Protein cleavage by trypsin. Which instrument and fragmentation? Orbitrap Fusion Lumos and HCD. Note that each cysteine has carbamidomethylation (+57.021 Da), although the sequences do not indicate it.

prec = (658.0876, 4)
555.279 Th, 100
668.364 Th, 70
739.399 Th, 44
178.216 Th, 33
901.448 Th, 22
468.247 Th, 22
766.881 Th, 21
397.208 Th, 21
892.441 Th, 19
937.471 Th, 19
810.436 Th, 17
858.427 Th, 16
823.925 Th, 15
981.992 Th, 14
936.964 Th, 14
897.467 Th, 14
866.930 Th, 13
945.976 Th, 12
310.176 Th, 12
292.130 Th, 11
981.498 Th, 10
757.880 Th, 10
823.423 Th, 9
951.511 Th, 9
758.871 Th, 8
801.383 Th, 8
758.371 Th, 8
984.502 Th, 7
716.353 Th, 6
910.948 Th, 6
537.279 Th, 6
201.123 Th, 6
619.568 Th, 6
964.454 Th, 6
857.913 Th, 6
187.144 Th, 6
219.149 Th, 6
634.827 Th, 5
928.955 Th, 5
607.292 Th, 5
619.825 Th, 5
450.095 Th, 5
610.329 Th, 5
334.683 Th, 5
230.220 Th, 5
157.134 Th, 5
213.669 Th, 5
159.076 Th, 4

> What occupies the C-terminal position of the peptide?
K, that is, lysine.

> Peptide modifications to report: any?
The answer is no.

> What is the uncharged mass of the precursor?
From (m/z − 1.00728) × 4 we get 2628.321 Da.

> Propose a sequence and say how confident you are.
- GAYQNNEIKHIYTISSAALSASYK | 99%

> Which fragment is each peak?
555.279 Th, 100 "y5"
668.364 Th, 70 "y6"
739.399 Th, 44 "y7"
178.216 Th, 33 "?"
901.448 Th, 22 "b16-H2O++"
468.247 Th, 22 "y4"
766.881 Th, 21 "b13++"
397.208 Th, 21 "y3"
892.441 Th, 19 "?"
937.471 Th, 19 "b17-NH3++"
810.436 Th, 17 "y8"
858.427 Th, 16 "b15-NH3++"
823.925 Th, 15 "b14++ isotope"
981.992 Th, 14 "b18++ isotope"
936.964 Th, 14 "b17-H2O++"
897.467 Th, 14 "y9"
866.930 Th, 13 "b15++"
945.976 Th, 12 "b17++"
310.176 Th, 12 "y2"
292.130 Th, 11 "b3"
981.498 Th, 10 "b18++"
757.880 Th, 10 "b13-H2O++"
823.423 Th, 9 "b14++"
951.511 Th, 9 "?"
758.871 Th, 8 "b13-NH3++ isotope"
801.383 Th, 8 "?"
758.371 Th, 8 "b13-NH3++"
984.502 Th, 7 "y10"
716.353 Th, 6 "b12++"
910.948 Th, 6 "?"
537.279 Th, 6 "?"
201.123 Th, 6 "int IS"
619.568 Th, 6 "?"
964.454 Th, 6 "?"
857.913 Th, 6 "?"
187.144 Th, 6 "?"
219.149 Th, 6 "?"
634.827 Th, 5 "b11++"
928.955 Th, 5 "?"
607.292 Th, 5 "?"
619.825 Th, 5 "?"
450.095 Th, 5 "?"
610.329 Th, 5 "?"
334.683 Th, 5 "y6++"
230.220 Th, 5 "?"
157.134 Th, 5 "?"
213.669 Th, 5 "?"
159.076 Th, 4 "int SA"

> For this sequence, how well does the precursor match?
The computed m/z is 658.0869; the error is therefore +1.1 ppm.